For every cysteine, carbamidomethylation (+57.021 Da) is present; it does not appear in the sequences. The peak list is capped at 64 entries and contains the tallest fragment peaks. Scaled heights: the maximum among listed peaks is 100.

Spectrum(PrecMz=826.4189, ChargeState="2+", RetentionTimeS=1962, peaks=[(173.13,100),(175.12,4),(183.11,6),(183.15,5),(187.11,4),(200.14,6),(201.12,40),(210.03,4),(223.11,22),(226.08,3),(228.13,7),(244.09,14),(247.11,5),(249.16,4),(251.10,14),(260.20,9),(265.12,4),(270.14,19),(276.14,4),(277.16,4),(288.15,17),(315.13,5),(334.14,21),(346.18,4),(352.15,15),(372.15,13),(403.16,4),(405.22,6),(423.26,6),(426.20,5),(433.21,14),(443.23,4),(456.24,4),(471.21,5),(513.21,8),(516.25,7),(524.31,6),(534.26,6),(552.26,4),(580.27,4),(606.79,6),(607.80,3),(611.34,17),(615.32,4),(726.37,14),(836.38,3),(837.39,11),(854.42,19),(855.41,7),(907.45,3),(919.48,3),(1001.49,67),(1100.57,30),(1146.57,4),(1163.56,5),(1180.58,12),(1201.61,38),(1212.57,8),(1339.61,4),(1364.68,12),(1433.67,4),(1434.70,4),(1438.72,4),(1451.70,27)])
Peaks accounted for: 173.13 [a2], 1001.49 [y8], 201.12 [b2], 1201.61 [y10], 1100.57 [y9], 1451.70 [y12], 223.11 [internal SY-CO], 334.14 [internal SYT-H2O], 270.14 [b3-H2O], 854.42 [y7], 611.34 [y5], 288.15 [b3], 352.15 [internal SYT], 251.10 [internal SY], 726.37 [y6], 433.21 [b4-H2O], 244.09 [internal QD], 1364.68 [y11], 837.39 [y7-NH3], 260.20 [y2], 534.26 [b5-H2O], 524.31 [y4], 423.26 [y3], 183.11 [b2-H2O], 247.11 [internal YT-H2O], 249.16 [internal YI-CO], 265.12 [internal YT], 276.14 [internal FQ], 1433.67 [y12-H2O], 1434.70 [y12-NH3], 552.26 [b5], 277.16 [internal YI]
ID: SISYTVFQDSTYIK - confident
Molecular formula: C76H114N16O25; Calculated mass: 1650.8141 Da; Matched intensity: 78%

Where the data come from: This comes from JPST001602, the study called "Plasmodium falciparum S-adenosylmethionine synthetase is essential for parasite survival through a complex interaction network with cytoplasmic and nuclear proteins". Experimental condition: organism: Plasmodium falciparum; strain: NF54; extract: streptavidin pull-down of biotinylated proteins; method: nanoLC-MS/MS Orbitrap Exploris 480 DDA positive mode. Proteins were digested with trypsin. The experiment used HCD for fragmentation.